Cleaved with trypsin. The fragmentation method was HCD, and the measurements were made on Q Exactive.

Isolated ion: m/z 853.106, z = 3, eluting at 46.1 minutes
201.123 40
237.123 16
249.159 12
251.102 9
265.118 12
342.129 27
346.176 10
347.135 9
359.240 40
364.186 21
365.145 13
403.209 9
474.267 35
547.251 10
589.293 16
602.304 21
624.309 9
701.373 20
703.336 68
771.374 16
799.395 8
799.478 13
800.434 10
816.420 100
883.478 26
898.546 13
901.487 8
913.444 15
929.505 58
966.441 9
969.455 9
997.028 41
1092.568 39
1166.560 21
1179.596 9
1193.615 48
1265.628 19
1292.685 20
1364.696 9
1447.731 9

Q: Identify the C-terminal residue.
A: That is arginine (R).

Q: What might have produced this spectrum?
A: SIYSNPPAHGAAVVTYILNDDALR - high

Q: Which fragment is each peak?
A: y3 = 359.240, y4 = 474.267, y5 = 589.293, y6 = 703.336, y7 = 816.420, y8 = 929.505, y9 = 1092.568, y10 = 1193.615, y11 = 1292.685, y19++ = 997.028, b2 = 201.123, b3 = 364.186, b12 = 1166.560, b13 = 1265.628, b14 = 1364.696, y7-NH3 = 799.395, b3-H2O = 346.176, b5-H2O = 547.251, b13-H2O++ = 624.309, b15-H2O = 1447.731, int(TY-CO) = 237.123, int(YS) = 251.102, int(TY) = 265.118, int(YSN-H2O) = 347.135, int(YSN) = 365.145, int(PPAH) = 403.209

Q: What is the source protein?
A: Aminotransferase (aspC, B6EMI6), residues 284 to 307.

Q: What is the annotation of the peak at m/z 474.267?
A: That's y4 at m/z 474.267, in other words the last 4 residues (DALR), charge 1+.

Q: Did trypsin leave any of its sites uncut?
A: It has none.

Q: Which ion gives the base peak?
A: Peak at m/z 816.420, assigned y7: the last 7 residues (LNDDALR), charge 1+.